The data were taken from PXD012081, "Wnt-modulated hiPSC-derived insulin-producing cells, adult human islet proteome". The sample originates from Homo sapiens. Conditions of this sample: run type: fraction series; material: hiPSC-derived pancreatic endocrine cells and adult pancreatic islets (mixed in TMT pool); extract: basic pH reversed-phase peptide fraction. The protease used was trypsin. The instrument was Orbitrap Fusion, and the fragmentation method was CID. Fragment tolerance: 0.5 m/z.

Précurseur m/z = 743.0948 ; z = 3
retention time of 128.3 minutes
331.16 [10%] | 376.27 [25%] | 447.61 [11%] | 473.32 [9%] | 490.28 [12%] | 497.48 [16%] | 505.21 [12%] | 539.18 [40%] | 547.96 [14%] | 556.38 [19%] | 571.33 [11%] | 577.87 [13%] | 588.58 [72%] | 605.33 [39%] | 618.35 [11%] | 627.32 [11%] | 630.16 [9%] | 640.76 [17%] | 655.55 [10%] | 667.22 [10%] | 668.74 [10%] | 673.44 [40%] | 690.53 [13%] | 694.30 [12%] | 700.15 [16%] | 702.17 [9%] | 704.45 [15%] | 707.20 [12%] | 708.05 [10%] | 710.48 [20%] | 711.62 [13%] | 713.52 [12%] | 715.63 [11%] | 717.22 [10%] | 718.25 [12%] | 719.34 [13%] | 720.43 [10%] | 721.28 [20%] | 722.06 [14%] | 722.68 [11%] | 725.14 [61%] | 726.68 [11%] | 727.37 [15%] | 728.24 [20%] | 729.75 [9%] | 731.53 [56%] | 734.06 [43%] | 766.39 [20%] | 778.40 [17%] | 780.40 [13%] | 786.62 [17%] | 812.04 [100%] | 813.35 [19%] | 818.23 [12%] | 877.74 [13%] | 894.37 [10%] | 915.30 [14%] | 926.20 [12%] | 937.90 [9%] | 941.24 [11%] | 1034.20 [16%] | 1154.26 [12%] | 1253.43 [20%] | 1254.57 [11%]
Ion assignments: 376.27 [y1], 490.28 [y2], 605.33 [y3], 704.45 [y4], 731.53 [y11^2+], 556.38 [b3], 547.96 [b8^2+], 812.04 [b13^2+], 473.32 [y2-17], 539.18 [b8-18^2+], 588.58 [b9-18^2+]
Shortlist:
1) [+229.1629]-VVQPIQVTVSENVDNK[+229.1629] [0.99]
Calculated monoisotopic mass: 2226.2625 Da; Intensity explained: 34%; Protein: Low-density lipoprotein receptor-related protein 2 (LRP2, P98164); Position in protein: 4535-4550; Species: Homo sapiens; Order not shown by the fragments: V1-Q3, P4-I5, Q6-T8, V9-N12